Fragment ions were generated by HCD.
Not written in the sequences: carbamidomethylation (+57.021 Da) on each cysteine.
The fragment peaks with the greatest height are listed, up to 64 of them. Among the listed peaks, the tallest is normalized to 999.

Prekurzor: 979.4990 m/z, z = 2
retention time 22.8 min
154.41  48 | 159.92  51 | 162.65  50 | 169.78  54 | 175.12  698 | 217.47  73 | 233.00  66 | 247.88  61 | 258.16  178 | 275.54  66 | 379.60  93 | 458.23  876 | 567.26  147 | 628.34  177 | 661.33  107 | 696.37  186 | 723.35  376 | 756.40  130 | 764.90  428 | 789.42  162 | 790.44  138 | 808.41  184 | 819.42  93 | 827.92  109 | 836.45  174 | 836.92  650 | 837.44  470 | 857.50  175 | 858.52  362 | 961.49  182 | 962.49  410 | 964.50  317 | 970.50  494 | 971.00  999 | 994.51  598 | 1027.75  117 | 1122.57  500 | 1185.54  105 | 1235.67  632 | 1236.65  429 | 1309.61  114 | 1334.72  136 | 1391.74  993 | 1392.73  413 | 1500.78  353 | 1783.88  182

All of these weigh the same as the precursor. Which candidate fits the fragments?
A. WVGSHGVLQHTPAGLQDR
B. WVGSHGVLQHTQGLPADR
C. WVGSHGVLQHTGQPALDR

Candidate B.

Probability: 0.99
Matched peaks: 175.12 (y1) | 258.16 (a2) | 458.23 (y4) | 567.26 (b5) | 628.34 (y6) | 696.37 (y13 2+) | 723.35 (b7) | 756.40 (y7) | 764.90 (y14 2+) | 808.41 (y15 2+) | 827.92 (y16-H2O 2+) | 836.45 (b8) | 836.92 (y16 2+) | 964.50 (b9) | 970.50 (prec-H2O 2+) | 971.00 (prec-NH3 2+) | 994.51 (y9) | 1122.57 (y10) | 1235.67 (y11) | 1334.72 (y12) | 1391.74 (y13) | 1500.78 (b14) | 1783.88 (b17)